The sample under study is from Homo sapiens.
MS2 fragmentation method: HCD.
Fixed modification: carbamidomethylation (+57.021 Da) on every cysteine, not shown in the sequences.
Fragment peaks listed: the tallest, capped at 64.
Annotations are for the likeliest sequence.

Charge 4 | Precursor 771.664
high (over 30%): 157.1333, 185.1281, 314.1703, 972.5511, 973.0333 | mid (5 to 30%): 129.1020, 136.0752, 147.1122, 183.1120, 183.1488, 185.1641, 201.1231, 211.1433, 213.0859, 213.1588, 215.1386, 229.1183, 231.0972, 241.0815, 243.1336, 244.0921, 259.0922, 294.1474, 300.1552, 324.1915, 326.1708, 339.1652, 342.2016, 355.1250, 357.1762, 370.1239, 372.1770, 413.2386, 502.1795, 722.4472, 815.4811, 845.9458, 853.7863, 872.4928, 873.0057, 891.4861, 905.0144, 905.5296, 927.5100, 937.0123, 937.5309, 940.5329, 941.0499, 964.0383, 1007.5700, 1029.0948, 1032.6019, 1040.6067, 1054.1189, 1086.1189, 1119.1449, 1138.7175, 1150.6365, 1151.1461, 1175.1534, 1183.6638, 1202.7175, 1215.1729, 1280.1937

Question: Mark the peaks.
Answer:
y1 +K	147.1122
y2 +M(+15.99)	294.1474
y8	1032.6019
y12^2+	722.4472
y14^2+ +AD	815.4811
y15^2+ +N	872.4928
y16^2+ +E	937.0123
y17^2+ +A	972.5511
y18^2+ +L	1029.0948
y20^2+ +EN	1150.6365
b2 +AL	185.1281
b3 +E	314.1703
b4 +V	413.2386
y1-H2O	129.1020
y16-CH4SO^2+	905.0144
y17-CH4SO^2+	940.5329
y17-NH3^2+	964.0383
a2	157.1333
int. VL-CO	185.1641
int. EV-CO	201.1231
int. VL	213.1588
int. LE-CO	215.1386
int. EV	229.1183
int. EE-CO	231.0972
int. EE-H2O	241.0815
int. LE	243.1336
int. EN	244.0921
int. EE	259.0922
int. LEV-H2O	324.1915
int. ENL-H2O	339.1652
int. LEV	342.2016
int. ENL	357.1762
int. LEE	372.1770
int. EEEN	502.1795
y20^2+ isotope	1151.1461

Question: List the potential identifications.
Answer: ALEVLEEENLAENADKLGIILRNELM(+15.99)K
Posterior probability: 99%
Alternative assignments: -

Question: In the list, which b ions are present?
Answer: b2, b3 and b4.

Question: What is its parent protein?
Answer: Ornithine aminotransferase, mitochondrial (OAT, P04181), residues 336 to 362.

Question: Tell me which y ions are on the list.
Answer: y1, y2, y8, y12, y14, y15, y16, y17, y18 and y20.

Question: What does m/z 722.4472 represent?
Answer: At m/z 722.4472 the ion is y12^2+, which denotes the last 12 residues (KLGIILRNELMK), charge 2+.